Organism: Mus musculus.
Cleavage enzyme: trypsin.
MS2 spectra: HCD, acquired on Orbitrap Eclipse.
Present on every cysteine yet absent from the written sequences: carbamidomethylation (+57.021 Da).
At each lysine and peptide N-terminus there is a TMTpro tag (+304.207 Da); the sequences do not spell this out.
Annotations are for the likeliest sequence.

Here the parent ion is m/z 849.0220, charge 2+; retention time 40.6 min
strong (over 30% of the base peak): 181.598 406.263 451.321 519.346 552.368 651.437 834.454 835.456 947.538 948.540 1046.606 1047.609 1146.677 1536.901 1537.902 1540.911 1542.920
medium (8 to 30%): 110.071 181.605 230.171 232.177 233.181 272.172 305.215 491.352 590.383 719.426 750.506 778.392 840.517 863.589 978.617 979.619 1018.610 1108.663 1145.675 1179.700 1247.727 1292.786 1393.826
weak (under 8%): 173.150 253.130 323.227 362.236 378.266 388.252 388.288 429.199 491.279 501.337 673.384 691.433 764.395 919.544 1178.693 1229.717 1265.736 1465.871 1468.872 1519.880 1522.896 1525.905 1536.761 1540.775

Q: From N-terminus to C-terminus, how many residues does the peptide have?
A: Length: 10 residues.

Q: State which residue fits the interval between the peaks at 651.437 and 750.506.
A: The two peaks differ by 99.069; this matches valine (V), residue mass 99.068.

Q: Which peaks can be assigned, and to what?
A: 451.321: y1 +K; 552.368: y2 +T; 651.437: y3 +V; 750.506: y4 +V; 863.589: y5 +L; 978.617: y6 +D; 1178.693: y8 +AE; 406.263: b1 +T; 519.346: b2 +I; 590.383: b3 +A; 719.426: b4 +E; 834.454: b5 +D; 947.538: b6 +L; 1046.606: b7 +V; 1145.675: b8 +V; 501.337: b2-H2O; 378.266: a1; 491.352: a2; 691.433: a4; 919.544: a6; 1018.610: a7; 429.199: int(IAED); 305.215: tag ion; 835.456: b5 iso1

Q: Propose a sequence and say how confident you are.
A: TIAEDLVVTK (prob. 99%)

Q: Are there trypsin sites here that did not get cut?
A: Missed sites: 0.

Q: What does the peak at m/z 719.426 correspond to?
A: mz=719.426; ion=b4; description=the first 4 residues (TIAE), charge 1+